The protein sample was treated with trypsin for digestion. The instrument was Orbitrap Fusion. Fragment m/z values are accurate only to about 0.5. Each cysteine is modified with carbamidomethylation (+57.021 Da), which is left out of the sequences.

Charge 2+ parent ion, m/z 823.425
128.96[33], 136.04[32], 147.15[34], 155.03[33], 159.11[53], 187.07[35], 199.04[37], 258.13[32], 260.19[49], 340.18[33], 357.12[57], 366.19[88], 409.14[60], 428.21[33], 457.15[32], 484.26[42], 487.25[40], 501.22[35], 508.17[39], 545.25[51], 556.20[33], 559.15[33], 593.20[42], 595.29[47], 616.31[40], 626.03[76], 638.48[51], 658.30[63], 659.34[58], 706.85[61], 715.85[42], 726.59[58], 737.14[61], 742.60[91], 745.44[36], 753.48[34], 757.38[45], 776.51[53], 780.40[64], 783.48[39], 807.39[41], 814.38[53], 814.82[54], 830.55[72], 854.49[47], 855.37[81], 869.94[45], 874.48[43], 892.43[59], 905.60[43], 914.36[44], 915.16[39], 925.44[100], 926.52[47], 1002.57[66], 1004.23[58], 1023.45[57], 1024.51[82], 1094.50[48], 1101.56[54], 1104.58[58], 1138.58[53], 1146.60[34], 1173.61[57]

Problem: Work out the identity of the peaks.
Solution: {"y_1": 147.15, "y_4": 501.22, "y_5": 616.31, "y_6": 745.44, "y_8": 1002.57, "y_9": 1101.56, "b_5": 545.25, "b_2-H2O": 199.04, "y_2 or a_3": 260.19, "parent-H2O²⁺": 814.82, "Imm-W": 159.11}

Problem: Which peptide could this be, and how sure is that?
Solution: ESAWAVEKEDIQIK
Chance of being right: 0.98

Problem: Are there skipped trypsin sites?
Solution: 1, C-terminal to K8.